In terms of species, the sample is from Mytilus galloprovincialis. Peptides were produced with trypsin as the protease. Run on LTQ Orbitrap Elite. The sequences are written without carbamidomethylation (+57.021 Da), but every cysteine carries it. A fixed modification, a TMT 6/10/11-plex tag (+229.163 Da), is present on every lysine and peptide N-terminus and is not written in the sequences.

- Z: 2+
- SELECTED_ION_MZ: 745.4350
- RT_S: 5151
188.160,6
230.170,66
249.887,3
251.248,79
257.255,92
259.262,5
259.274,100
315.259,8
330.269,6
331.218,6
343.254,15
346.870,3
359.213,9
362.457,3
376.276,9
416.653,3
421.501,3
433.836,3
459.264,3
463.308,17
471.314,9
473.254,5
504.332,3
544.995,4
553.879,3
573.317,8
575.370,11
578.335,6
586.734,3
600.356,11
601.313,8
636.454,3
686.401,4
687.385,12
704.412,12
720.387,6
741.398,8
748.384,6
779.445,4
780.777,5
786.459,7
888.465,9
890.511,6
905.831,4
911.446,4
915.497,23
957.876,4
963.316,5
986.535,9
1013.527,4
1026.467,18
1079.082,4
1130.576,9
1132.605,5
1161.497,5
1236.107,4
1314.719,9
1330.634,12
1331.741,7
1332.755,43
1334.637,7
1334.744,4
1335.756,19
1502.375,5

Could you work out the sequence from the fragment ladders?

With a charge of 2+, the precursor at m/z 745.4350 amounts to 1488.855 Da as a neutral molecule.

y series, C-terminal end first, starting from the mass of water plus a proton (19.018):
y1 376.276: +357.258 = K(+229.16)
y2 504.332: +128.056 = Q
y3 575.370: +71.038 = A
y4 704.412: +129.042 = E
y 890.511: +186.099 = a mass that would fit W, or S + V
Intact peptide (MH+) less the final y ion: 599.35 = unidentified residues

Series: b; read from: N-terminus; start: a proton (1.007):
b1 343.254: +342.247 = L/I with the terminal +229.16
b2 471.314: +128.060 = Q
b3 600.356: +129.042 = E
b4 687.385: +87.029 = S
b5 786.459: +99.074 = V
b6 915.497: +129.038 = E
b7 986.535: +71.038 = A
Delta (MH+ - H2O - last b): 485.32 = a mass that would fit K(+229.16) + Q

matched_peptide = LQESVEAQK; calculated_mass = 1488.855 Da. These steps cannot tell L from I.

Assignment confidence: secure, 99%
Peak assignments: 230.170: tag ion, 915.497: b6, 343.254: b1, 687.385: b4, 704.412: y4, 600.356: b3, 575.370: y3, 376.276: y1, 471.314: b2, 986.535: b7, 1130.576: y8-NH3, 315.259: a1, 786.459: b5, 890.511: y6, 686.401: y4-H2O, 504.332: y2
Another precursor seems to contribute: ENQFYDSK [z=2] - 463.308: y2, 473.254: b2, 578.335: y3, 601.313: b3, 741.398: y4, 748.384: b4, 888.465: y5, 911.446: b5, 1026.467: b6